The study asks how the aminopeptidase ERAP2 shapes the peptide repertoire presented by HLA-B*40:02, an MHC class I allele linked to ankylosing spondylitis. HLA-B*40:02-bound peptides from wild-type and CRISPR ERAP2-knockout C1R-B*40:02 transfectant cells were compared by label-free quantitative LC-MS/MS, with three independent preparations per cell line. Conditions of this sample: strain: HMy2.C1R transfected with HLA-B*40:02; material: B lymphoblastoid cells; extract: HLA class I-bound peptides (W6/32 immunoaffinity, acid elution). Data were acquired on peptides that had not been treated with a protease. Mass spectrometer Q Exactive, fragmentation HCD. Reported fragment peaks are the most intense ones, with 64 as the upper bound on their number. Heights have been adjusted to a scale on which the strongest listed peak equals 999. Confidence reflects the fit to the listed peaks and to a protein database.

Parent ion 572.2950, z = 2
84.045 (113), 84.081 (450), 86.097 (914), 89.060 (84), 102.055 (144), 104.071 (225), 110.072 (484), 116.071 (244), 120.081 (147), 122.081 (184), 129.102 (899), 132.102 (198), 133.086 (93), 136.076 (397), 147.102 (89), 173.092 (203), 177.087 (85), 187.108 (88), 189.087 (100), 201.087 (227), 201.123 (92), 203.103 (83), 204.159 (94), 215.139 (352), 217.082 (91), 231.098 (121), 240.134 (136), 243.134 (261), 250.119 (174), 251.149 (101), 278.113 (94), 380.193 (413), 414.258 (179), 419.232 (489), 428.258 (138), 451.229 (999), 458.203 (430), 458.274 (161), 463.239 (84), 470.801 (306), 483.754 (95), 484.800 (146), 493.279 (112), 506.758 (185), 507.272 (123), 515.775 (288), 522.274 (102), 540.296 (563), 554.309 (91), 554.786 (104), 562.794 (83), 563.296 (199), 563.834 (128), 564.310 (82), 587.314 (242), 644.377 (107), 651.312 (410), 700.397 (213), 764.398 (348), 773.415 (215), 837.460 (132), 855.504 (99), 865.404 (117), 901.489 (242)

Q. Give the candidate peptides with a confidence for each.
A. {"LEHLEM[Oxidation]RSL": 0.99}

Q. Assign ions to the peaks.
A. E-18 immonium = 84.045, L/I immonium = 86.097, E immonium = 102.055, H immonium = 110.072, y1 = 132.102, y2-18 = 201.123, a2 = 215.139, b2 = 243.134, b3 = 380.193, y7-64^2+ = 419.232, y7^2+ = 451.229, y4-64 = 458.274, b7^2+ = 463.239, b4 = 493.279, y4 = 522.274, prec-64^2+ = 540.296, prec-18^2+ = 563.296, y5-64 = 587.314, y5 = 651.312, y6-64 = 700.397, y6 = 764.398, y7-64 = 837.460

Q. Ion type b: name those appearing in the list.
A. b2, b3, b4 and b7.